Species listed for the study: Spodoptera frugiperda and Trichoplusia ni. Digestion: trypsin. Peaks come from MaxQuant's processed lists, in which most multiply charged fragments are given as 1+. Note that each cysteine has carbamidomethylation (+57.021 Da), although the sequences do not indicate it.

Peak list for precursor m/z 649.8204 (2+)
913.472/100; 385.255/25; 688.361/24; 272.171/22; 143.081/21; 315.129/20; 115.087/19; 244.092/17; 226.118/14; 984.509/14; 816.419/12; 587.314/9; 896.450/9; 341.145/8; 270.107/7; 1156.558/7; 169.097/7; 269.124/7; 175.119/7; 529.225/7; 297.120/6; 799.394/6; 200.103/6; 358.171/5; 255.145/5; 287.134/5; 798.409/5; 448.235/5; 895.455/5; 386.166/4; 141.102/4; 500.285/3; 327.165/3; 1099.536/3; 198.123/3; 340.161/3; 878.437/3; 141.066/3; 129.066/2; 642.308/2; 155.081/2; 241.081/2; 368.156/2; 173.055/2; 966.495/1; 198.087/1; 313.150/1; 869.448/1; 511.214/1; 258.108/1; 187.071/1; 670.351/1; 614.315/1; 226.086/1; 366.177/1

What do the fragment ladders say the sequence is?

For the precursor at m/z 649.8204 in charge state 2+, the neutral mass is 1297.626 Da.

Reading from the C-terminal end, the y series starts at water plus a proton (19.018):
y1 175.119: +156.101 = R
y2 272.171: +97.052 = P
y3 385.255: +113.084 = L/I
y4 500.285: +115.030 = D
y5 587.314: +87.029 = S
y6 688.361: +101.047 = T
y7 816.419: +128.058 = Q
y8 913.472: +97.053 = P
y9 984.509: +71.037 = A
y10 1099.536: +115.027 = D
y11 1156.558: +57.022 = G
End of the y ladder to MH+: 142.08 = tentatively A + A

The b series is read from the N-terminus and starts from a proton (1.007):
b2 143.081: +142.074 = tentatively A + A
b3 200.103: +57.022 = G
b4 315.129: +115.026 = D
b5 386.166: +71.037 = A

So far the sequence reads <142.074>GDAPQTSDLPR, with masses in place of the unread parts. Leu and Ile weigh the same, so both are written L.

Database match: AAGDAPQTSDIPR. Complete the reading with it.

Gap 142.074 -> AA (142.074)
Peptide mass: 1297.626 Da (calculated).

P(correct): 99%
Explained peaks:
- 913.472: y8
- 385.255: y3
- 688.361: y6
- 272.171: y2
- 143.081: b2
- 315.129: b4
- 115.087: a2
- 244.092: internal AGD
- 226.118: internal PQ
- 984.509: y9
- 816.419: y7
- 587.314: y5
- 896.450: y8-NH3
- 341.145: internal GDAP
- 1156.558: y11
- 169.097: internal AP
- 175.119: y1
- 529.225: internal PQTSD
- 297.120: b4-H2O
- 799.394: y7-NH3
- 200.103: b3
- 358.171: a5
- 255.145: y2-NH3
- 287.134: a4
- 798.409: y7-H2O
- 448.235: y8-H2O++
- 895.455: y8-H2O
- 386.166: b5
- 141.102: internal AP-CO
- 500.285: y4
- 327.165: internal PQT
- 1099.536: y10
- 198.123: internal PQ-CO
- 129.066: internal AG
- 642.308: internal PQTSDI
- 368.156: b5-H2O
- 173.055: internal GD
- 966.495: y9-H2O
- 187.071: internal DA
- 670.351: y6-H2O